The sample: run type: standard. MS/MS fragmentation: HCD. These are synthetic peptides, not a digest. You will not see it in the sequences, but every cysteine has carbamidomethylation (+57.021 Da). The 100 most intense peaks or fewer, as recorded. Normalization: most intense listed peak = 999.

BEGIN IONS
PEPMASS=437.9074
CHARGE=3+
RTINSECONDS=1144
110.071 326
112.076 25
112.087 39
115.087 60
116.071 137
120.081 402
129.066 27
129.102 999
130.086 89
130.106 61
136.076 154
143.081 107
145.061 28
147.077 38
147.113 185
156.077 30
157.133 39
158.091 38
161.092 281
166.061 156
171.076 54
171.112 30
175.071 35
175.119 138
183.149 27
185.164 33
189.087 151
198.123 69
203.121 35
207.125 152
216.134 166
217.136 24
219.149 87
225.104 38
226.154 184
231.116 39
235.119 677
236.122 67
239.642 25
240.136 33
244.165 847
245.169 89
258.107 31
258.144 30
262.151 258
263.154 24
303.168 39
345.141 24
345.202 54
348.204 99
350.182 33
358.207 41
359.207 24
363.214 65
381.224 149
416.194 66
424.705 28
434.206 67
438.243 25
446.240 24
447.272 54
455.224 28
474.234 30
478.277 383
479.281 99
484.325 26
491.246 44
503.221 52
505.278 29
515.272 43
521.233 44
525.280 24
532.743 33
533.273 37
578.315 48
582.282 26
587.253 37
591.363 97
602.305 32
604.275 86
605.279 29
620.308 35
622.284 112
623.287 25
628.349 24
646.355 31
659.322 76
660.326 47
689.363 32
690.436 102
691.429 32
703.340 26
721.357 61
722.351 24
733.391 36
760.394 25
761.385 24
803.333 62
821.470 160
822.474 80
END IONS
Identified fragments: 147.113 is y1 +K, 244.165 is y2 +P, 381.224 is y3 +H, 478.277 is y4 +P, 239.642 is y4^2, 591.363 is y5 +L, 690.436 is y6 +V, 821.470 is y7 +M, 189.087 is b2 +TS, 491.246 is b5 +SSK, 622.284 is b6 +M, 721.357 is b7 +V, 129.102 is y1-H2O, 130.086 is y1-NH3, 226.154 is y2-H2O, 363.214 is y3-H2O, 171.076 is b2-H2O, 258.107 is b3-H2O, 345.141 is b4-H2O, 604.275 is b6-H2O, 703.340 is b7-H2O, 161.092 is a2, 303.168 is int. SSK, 348.204 is int. LPH, 434.206 is int. SSKM, 446.240 is int. SKMV, 447.272 is int. VLPH, 110.071 is H immonium, 130.106 is y1-H2O+i, 245.169 is y2+i, 479.281 is y4+i, 605.279 is b6-H2O+i, 623.287 is b6+i, 822.474 is y7+i
Best candidate: TSSSKMVLPHPK
Assignment confidence: confident
Mods: none
Intensity explained: 54%
Bond coverage: 8 of 11
Observed mass: 1310.700 Da
Order taken from the database: T1-S2, S3-K5